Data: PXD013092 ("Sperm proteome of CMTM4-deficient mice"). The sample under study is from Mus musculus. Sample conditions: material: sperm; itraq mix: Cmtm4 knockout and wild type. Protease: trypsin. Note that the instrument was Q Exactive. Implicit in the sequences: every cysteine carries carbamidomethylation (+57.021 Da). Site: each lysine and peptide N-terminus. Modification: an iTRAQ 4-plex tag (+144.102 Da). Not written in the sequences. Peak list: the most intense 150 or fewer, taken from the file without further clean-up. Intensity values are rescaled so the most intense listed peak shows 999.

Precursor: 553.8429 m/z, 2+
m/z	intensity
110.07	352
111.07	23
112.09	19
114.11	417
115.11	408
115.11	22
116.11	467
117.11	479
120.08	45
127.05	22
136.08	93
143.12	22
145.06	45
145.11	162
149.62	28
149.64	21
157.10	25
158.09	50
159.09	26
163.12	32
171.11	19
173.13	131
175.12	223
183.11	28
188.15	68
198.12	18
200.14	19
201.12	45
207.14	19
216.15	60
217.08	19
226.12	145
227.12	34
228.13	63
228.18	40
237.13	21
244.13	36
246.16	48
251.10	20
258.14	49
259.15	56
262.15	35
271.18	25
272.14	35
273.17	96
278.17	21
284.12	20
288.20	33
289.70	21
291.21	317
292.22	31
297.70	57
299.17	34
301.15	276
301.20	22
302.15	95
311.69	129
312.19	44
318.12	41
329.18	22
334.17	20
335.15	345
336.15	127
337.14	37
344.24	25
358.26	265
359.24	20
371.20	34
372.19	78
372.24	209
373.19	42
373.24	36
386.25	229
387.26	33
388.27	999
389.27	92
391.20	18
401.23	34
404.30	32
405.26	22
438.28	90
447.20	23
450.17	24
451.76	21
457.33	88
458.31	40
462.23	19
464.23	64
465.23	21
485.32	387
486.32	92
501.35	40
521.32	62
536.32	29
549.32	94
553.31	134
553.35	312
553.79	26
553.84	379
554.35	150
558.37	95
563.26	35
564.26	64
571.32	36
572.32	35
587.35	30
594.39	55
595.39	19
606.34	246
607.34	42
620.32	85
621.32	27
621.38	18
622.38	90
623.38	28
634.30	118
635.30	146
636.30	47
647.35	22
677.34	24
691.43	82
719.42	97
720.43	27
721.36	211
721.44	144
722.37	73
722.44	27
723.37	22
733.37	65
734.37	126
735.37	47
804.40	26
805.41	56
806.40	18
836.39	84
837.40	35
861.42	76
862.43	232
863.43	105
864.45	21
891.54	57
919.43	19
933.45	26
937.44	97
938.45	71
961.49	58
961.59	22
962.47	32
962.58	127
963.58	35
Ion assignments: y1 +K = 291.21, y2 +P = 388.27, y3 +L = 501.35, y4 +G = 558.37, y5 +Y = 721.44, y7 +GL = 891.54, b1 +A = 216.15, b2 +G = 273.17, b3 +L = 386.25, b4 +Y = 549.32, b5 +G = 606.34, b6 +L = 719.42, y4-NH3++ = 271.18, a1 = 188.15, a3 = 358.26, a4 = 521.32, a6 = 691.43, precursor++ = 553.84, int(GLY) = 334.17, int(GLYG) = 391.20, immonium Y = 136.08, whole tag = 145.11, reporter = 114.11, reporter = 115.11, reporter = 115.11, reporter = 116.11, reporter = 117.11, y1 M+1 = 292.22, b3 M+1 = 387.26, y2 M+1 = 389.27, precursor++ M+1 = 554.35, b5 M+1 = 607.34, b6 M+1 = 720.43, y5 M+1 = 722.44
Assignment: AGLYGLPK
Match probability: 0.99
Modifications: only the fixed ones; Elemental formula: C47[13C]6H87N11[15N]2O12; Calculated monoisotopic mass: 1105.6739 Da; Intensity explained: 43%; Cleavages seen: 7 of 7; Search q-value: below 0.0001; Protein's organism: Mus musculus; Neutral mass: 1105.671 Da